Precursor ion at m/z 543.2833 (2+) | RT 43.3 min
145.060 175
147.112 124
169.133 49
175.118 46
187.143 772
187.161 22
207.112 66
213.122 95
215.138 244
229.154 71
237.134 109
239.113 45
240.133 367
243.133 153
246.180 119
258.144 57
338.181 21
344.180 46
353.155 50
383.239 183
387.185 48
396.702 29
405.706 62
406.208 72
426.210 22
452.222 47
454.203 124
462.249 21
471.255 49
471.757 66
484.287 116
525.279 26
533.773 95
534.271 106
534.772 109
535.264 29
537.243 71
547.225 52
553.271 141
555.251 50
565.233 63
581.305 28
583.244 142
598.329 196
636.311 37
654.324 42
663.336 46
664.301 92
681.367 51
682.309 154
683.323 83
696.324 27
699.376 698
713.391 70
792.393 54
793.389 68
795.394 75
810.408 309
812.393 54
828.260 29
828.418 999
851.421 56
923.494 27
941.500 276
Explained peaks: 145.060 is b1; 147.112 is y1; 215.138 is internal LE-CO; 229.154 is y2-NH3; 237.134 is internal HV; 239.113 is internal TH; 240.133 is b2-H2O; 243.133 is internal LE; 246.180 is y2; 258.144 is b2; 338.181 is internal THV; 344.180 is internal LET; 353.155 is internal NTH; 383.239 is y3; 387.185 is b3; 405.706 is y7-H2O++; 452.222 is internal NTHV; 454.203 is internal TNTH; 462.249 is y8-H2O++; 471.255 is y8++; 484.287 is y4; 534.271 is parent-H2O++; 534.772 is parent-NH3++; 581.305 is y5-NH3; 598.329 is y5; 681.367 is y6-H2O; 699.376 is y6; 810.408 is y7-H2O; 828.418 is y7; 923.494 is y8-H2O; 941.500 is y8
Rank 1: (carb)-TLETNTHVK, strong
Molecular formula: C45H76N14O17
Monoisotopic mass: 1084.5513 Da
Precursor error: +0.7 ppm
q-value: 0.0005
Protein match: Tropomodulin 3 (Tmod3, F7F0R0)
Position in protein: 222-230
Order not fixed by the main ion series: none

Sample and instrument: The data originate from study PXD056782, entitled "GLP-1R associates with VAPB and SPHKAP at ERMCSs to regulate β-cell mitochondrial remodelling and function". Species sampled: Rattus norvegicus. Conditions of this sample: material: beta cell line (insulinoma cells); extract: anti-FLAG co-immunoprecipitate, on-bead tryptic digest. Enzyme used for proteolysis: trypsin. The fragmentation method was HCD, and the measurements were made on Q Exactive.